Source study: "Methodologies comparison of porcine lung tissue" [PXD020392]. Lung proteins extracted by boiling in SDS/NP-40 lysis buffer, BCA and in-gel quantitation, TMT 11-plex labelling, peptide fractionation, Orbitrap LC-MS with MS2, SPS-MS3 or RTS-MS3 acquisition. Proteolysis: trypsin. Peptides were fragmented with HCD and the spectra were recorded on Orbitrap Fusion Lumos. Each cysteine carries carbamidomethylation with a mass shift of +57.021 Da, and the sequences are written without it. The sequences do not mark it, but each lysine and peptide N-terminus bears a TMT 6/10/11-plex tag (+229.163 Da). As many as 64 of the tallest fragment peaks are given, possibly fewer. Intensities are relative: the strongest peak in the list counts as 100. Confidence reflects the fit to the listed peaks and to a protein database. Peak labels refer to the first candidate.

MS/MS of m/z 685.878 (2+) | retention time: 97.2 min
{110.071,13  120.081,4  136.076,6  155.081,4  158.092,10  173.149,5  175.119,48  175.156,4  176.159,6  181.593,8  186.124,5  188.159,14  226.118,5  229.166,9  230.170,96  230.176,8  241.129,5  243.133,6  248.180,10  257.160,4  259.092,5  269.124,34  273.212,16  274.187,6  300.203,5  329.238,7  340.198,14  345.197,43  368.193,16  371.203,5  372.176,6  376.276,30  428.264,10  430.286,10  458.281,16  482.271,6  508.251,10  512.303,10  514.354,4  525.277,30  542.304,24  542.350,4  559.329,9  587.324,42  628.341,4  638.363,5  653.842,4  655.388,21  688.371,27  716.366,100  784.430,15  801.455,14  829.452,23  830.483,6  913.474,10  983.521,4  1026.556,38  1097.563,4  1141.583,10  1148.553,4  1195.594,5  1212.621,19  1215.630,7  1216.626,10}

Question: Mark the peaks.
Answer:
175.119 y_1 +R
274.187 y_2 +V
542.304 y_5 +PGN
655.388 y_6 +I
784.430 y_7 +E
913.474 y_8 +E
1026.556 y_9 +L
345.197 b_1 +D
458.281 b_2 +L
587.324 b_3 +E
716.366 b_4 +E
829.452 b_5 +I
983.521 b_7 +PG
1097.563 b_8 +N
158.092 y_1-NH3
257.160 y_2-NH3
371.203 y_3-NH3
525.277 y_5-NH3
638.363 y_6-NH3
430.286 a_2
559.329 a_3
688.371 a_4
801.455 a_5
155.081 internal PG
243.133 internal LE
259.092 internal EE
269.124 internal PGN
368.193 internal PGNV
372.176 internal LEE
230.170 intact tag

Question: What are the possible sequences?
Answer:
- DLEEIPGNVR | 99%

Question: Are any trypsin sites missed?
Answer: None.

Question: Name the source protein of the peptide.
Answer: Lon protease homolog 2, peroxisomal (LONP2, A0A4X1TZP8), residues 807 to 816.

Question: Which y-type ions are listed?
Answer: y1, y2, y5, y6, y7, y8 and y9.